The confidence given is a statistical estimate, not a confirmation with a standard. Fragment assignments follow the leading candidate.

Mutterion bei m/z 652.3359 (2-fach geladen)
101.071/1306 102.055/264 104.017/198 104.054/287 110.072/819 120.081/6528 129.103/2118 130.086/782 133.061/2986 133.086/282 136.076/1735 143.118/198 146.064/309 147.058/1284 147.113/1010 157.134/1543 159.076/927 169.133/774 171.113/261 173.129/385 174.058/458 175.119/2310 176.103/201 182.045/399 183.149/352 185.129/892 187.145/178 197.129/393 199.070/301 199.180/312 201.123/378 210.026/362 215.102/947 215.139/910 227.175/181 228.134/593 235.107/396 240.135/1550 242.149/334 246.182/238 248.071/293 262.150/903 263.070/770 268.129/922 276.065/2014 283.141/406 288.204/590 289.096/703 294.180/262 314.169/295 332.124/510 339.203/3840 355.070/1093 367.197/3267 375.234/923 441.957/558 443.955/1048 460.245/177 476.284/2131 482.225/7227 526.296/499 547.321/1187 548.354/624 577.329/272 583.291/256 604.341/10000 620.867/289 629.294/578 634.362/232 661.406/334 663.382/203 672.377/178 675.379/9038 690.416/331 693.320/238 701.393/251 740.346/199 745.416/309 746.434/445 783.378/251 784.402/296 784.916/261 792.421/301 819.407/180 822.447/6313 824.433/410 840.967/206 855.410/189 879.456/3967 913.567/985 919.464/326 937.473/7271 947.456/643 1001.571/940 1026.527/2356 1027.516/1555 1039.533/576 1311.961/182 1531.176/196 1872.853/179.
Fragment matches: 175.119 [y1 +R] | 262.150 [y2 +S] | 375.234 [y3 +L] | 476.284 [y4 +T] | 547.321 [y5 +A] | 604.341 [y6 +G] | 675.379 [y7 +A] | 822.447 [y8 +F] | 937.473 [y9 +D] | 268.129 [b3 +[Gln->pyro-Glu]-QGV] | 367.197 [b4 +V] | 482.225 [b5 +D] | 629.294 [b6 +F] | 919.464 [y9-H2O] | 240.135 [a3] | 339.203 [a4] | 173.129 [internal LS-CO] | 187.145 [internal TL-CO] | 197.129 [internal TL-H2O] | 201.123 [internal LS] | 215.102 [internal VD] | 215.139 [internal TL] | 314.169 [internal VVD] | 101.071 [imm. Q] | 120.081 [imm. F]
Best candidate: [Gln->pyro-Glu]-QGVVDFAGATLSR - 99%
Modified residues: cyclisation to pyroglutamate on the N-terminus
Formula: C57H90N16O19
Theoretical neutral mass: 1302.6568 Da
Precursor error: +0.3 ppm
Explained intensity: 59%
Cleavages seen: 10 of 12
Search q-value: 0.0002
Protein match: NOT1 (Tb10.70.6450, Q38C90)
Position in protein: 1585-1597

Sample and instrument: Sample species: Trypanosoma brucei. Conditions of this sample: material: cells; time: bloodstream form. The proteins were cleaved with trypsin. Measured on Q Exactive. Charge deconvolution was applied to those fragments whose charge was readable.